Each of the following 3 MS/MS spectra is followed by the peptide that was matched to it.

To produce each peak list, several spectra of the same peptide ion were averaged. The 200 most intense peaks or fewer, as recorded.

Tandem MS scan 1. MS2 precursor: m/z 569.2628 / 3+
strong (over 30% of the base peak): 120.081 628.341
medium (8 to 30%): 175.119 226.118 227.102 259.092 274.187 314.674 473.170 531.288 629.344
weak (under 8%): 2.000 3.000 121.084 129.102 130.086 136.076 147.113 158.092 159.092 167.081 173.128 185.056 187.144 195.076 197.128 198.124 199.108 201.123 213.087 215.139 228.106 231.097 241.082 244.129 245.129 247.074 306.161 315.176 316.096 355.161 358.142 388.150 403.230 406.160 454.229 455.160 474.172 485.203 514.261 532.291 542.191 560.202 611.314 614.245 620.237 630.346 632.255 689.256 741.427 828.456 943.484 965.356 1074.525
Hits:
1. EEFPEMDSLPQEVR (firm, 99%)
Share of listed intensity explained: 87%
Bond coverage: 11 of 13
Ion assignments:
175.119  y(1)
274.187  y(2)
403.230  y(3)
531.288  y(4)
628.341  y(5)
314.674  y(5)^2
741.427  y(6)
828.456  y(7)
943.484  y(8)
1074.525  y(9)
259.092  b(2)
406.160  b(3)
632.255  b(5)
965.356  b(8)
158.092  y(1)-17
514.261  y(4)-17
611.314  y(5)-17
306.161  y(5)-17^2
241.082  b(2)-18
388.150  b(3)-18
485.203  b(4)-18
614.245  b(5)-18
231.097  a(2)
173.128  internal-SL-28
198.124  internal-PQ-28
199.108  internal-PE-28
201.123  internal-SL
226.118  internal-PQ
227.102  internal-PE
245.129  internal-FP
247.074  internal-MD
355.161  internal-PQE
358.142  internal-PEM
454.229  internal-PQEV
473.170  internal-PEMD
560.202  internal-PEMDS
120.081  Imm-F
121.084  Imm-F 13C
228.106  internal-PE 13C
315.176  y(5)^2 13C
474.172  internal-PEMD 13C
532.291  y(4) 13C
629.344  y(5) 13C
630.346  y(5) 13C2

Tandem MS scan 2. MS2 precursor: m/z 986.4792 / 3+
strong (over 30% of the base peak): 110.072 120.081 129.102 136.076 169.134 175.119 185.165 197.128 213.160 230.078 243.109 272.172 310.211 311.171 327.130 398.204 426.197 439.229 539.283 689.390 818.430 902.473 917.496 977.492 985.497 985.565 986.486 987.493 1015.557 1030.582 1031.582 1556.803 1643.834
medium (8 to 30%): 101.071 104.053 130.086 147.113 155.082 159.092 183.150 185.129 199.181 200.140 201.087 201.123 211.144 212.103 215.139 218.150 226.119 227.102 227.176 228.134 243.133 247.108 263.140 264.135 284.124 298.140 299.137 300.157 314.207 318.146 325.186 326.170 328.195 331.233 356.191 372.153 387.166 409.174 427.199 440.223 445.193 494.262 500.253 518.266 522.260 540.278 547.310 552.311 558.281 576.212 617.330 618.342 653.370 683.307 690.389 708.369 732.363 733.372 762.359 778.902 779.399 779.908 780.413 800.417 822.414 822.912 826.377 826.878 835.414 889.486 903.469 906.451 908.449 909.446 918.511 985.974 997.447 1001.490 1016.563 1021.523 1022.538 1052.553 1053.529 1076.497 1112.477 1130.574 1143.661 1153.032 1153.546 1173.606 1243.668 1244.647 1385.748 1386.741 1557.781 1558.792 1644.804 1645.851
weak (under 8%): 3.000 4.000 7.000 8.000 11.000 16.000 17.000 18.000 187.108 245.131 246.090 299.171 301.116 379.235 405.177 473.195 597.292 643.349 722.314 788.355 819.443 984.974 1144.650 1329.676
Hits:
1. DNPVLIMGDMN(deam)ISPTDLDIGIGEENRK (firm, 99%)
Share of listed intensity explained: 24%
Bond coverage: 13 of 26
Protein match: Exodeoxyribonuclease III (xthA, P09030)
Residues: 143-169
Ion assignments:
147.113  y(1)
732.363  y(6)
902.473  y(8)
1015.557  y(9)
1130.574  y(10)
1243.668  y(11)
1556.803  y(14)
778.902  y(14)^2
1643.834  y(15)
822.414  y(15)^2
1153.546  y(21)^2
230.078  b(2)
327.130  b(3)
426.197  b(4)
539.283  b(5)
129.102  y(1)-18
130.086  y(1)-17
409.174  b(4)-17
522.260  b(5)-17
299.137  a(3)
398.204  a(4)
986.486  p^3
104.053  Imm-M
427.199  b(4) 13C
540.278  b(5) 13C
733.372  y(6) 13C
822.912  y(15)^2 13C
903.469  y(8) 13C
1016.563  y(9) 13C
1557.781  y(14) 13C
1558.792  y(14) 13C2

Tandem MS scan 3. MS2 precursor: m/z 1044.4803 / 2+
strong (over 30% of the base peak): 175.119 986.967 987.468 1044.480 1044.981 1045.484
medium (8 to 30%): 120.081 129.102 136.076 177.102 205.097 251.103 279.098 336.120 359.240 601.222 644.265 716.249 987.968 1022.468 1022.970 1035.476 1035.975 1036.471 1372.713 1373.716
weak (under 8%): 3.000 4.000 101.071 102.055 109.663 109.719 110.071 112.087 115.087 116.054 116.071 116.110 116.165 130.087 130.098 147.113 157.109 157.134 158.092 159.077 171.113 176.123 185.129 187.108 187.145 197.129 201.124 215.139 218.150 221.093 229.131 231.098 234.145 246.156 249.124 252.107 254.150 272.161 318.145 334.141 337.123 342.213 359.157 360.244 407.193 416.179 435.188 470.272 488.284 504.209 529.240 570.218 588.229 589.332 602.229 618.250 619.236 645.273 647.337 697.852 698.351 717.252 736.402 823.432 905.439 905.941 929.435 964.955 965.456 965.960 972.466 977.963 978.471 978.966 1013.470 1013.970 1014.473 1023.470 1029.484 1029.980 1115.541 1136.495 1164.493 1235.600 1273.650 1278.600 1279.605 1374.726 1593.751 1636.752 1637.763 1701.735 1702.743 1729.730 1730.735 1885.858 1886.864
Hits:
1. DYGVGSDVYSVTSFTELAR + a sodium ion in place of a proton (+21.982 Da) (site open) (firm, 99%)
Protein match: Pyruvate dehydrogenase E1 component (aceE, P0AFG8)
Residues: 749-767
Ion assignments:
175.119  y(1)
246.156  y(2)
359.240  y(3)
488.284  y(4)
589.332  y(5)
736.402  y(6)
823.432  y(7)
1273.650  y(11)
1372.713  y(12)
905.439  y(17)^2
986.967  y(18)^2
279.098  b(2)
336.120  b(3)
435.188  b(4)
716.249  b(7)
1164.493  b(11)
1729.730  b(16)
157.109  y(1)-18
158.092  y(1)-17
229.131  y(2)-17
342.213  y(3)-17
470.272  y(4)-18
1636.752  y(15)-17
977.963  y(18)-18^2
251.103  a(2)
407.193  a(4)
1136.495  a(11)
1701.735  a(16)
1035.476  p-18^2
1035.975  p-17^2
1044.480  p^2
157.134  internal-LA-28
185.129  internal-LA
187.108  internal-SV
201.124  internal-VT
221.093  internal-YG
231.098  internal-TE
249.124  internal-FT
102.055  Imm-E
112.087  Imm-R-17
120.081  Imm-F
136.076  Imm-Y
176.123  y(1) 13C
252.107  a(2) 13C
337.123  b(3) 13C
360.244  y(3) 13C
717.252  b(7) 13C
905.941  y(17)^2 13C
978.471  y(18)-18^2 13C
978.966  y(18)-18^2 13C2
987.468  y(18)^2 13C
987.968  y(18)^2 13C2
1036.471  p-17^2 13C
1044.981  p^2 13C
1045.484  p^2 13C2
1373.716  y(12) 13C
1374.726  y(12) 13C2
1637.763  y(15)-17 13C
1702.743  a(16) 13C
1730.735  b(16) 13C

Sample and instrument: The sample was taken from Escherichia coli. The peptide ions were fragmented by HCD.